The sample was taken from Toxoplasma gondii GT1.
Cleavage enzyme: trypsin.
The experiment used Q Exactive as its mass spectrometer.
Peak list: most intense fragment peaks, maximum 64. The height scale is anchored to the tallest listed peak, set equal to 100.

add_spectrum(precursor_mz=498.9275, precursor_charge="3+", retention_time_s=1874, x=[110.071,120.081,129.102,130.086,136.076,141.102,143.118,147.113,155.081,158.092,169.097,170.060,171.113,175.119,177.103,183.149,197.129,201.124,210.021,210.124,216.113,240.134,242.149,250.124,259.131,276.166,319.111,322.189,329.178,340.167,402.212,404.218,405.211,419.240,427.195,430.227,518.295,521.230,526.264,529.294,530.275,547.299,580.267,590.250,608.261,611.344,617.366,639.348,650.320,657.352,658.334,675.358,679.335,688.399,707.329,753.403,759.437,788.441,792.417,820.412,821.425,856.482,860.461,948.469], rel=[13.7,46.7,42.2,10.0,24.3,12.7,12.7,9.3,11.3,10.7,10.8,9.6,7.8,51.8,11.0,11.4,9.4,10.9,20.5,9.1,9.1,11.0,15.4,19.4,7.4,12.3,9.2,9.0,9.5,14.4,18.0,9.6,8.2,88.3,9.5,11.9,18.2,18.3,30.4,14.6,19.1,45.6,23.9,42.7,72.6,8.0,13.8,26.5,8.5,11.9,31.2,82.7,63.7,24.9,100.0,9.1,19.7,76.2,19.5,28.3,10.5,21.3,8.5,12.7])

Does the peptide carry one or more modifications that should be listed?
Affirmative: carbamidomethylation on C4.

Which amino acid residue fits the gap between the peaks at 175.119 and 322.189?
The difference is 147.070, which corresponds to phenylalanine (F), residue mass 147.068.

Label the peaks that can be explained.
y1 +R 175.119, y2 +F 322.189, y3 +P 419.240, y3(2+) 210.124, y4 +Q 547.299, y5 +Q 675.358, y6 +L 788.441, b4 521.230, b5 +S 608.261, b6 +V 707.329, b7 +L 820.412, b8 +Q 948.469, y1-17 158.092, y3-17 402.212, y4-17 530.275, y5-17 658.334, b5-18 590.250, a5 580.267, a6 679.335, a7 792.417, internal LQ 242.149, immonium F 120.081

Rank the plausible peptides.
1) RFGC(cam)SVLQQPFR (0.99)